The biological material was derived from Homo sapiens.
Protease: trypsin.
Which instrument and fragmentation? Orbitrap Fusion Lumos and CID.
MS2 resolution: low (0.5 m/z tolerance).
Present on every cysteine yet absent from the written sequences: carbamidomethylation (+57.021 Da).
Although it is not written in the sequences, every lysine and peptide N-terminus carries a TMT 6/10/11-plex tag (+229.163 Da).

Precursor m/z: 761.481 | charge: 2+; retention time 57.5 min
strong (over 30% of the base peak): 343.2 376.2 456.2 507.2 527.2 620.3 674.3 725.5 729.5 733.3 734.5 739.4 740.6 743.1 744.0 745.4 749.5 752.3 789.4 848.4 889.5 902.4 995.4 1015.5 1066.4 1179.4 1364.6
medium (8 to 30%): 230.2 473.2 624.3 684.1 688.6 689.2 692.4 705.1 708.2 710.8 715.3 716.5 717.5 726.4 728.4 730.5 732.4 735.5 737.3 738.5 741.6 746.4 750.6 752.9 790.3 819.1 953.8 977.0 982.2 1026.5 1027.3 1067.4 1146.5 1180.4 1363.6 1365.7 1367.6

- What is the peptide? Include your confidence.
  ILAFDLLMK
Chance of being right: 0.99

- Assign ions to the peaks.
  343.2: b1
376.2: y1
456.2: b2
507.2: y2
527.2: b3
620.3: y3
674.3: b4
715.3: y4-18
733.3: y4
752.3: precursor-18^2
789.4: b5
790.3: b5 isotope
848.4: y5
902.4: b6
995.4: y6
1015.5: b7
1066.4: y7
1067.4: y7 isotope
1146.5: b8
1179.4: y8
1180.4: y8 isotope